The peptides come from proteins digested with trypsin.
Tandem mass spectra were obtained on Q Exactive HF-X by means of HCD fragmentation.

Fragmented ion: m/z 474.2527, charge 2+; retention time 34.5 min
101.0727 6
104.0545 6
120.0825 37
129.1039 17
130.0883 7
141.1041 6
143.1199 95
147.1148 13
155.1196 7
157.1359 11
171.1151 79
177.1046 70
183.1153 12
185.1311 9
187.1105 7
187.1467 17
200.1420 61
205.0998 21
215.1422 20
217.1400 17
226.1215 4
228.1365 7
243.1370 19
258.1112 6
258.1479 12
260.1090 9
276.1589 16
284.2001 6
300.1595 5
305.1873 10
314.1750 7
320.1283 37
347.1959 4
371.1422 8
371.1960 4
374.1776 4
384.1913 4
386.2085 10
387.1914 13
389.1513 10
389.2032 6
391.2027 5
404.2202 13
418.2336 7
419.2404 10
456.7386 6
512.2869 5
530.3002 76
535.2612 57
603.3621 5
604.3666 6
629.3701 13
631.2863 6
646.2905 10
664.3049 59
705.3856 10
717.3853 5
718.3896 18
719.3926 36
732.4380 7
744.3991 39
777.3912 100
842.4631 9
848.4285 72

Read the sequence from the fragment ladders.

A neutral mass of 946.491 Da follows from the precursor at m/z 474.2527 with charge 2+.

y fragments, read from the C-terminus, starting with one water and one proton (19.018):
y1 147.1148: +128.0970 = K
y2 276.1589: +129.0441 = E
y3 404.2202: +128.0613 = Q
y4 535.2612: +131.0410 = M
y5 664.3049: +129.0437 = E
y6 777.3912: +113.0863 = L/I
y7 848.4285: +71.0373 = A
The last y ion falls 99.07 short of MH+, which corresponds to V

In the b series, reading runs from the N-terminus and begins at a proton (1.007):
b2 171.1151: +170.1078 = a gap that could be A + V, or G + L/I
b3 284.2001: +113.0850 = L/I

Peptide matched to the spectrum: VALEMQEK, computed mass 946.479 Da. Caveat: nothing in these steps tells L from I.

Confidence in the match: confident
Interpreted peaks: y1 (147.1148), y2 (276.1589), y3 (404.2202), y4 (535.2612), y5 (664.3049), y6 (777.3912), y6++ (389.2032), y7 (848.4285), b2 (171.1151), b3 (284.2001), y1-H2O (129.1039), y1-NH3 (130.0883), y2-H2O (258.1479), y3-H2O (386.2085), y3-NH3 (387.1914), y5-H2O (646.2905), a2 (143.1199), internal-AL-CO (157.1359), internal-AL (185.1311), internal-LE-CO (215.1422), internal-LE (243.1370), internal-QE (258.1112), internal-MQ (260.1090), internal-ALE (314.1750), internal-EMQ-H2O (371.1422), internal-LEM (374.1776), internal-EMQ (389.1513), imm Q (101.0727), imm M (104.0545)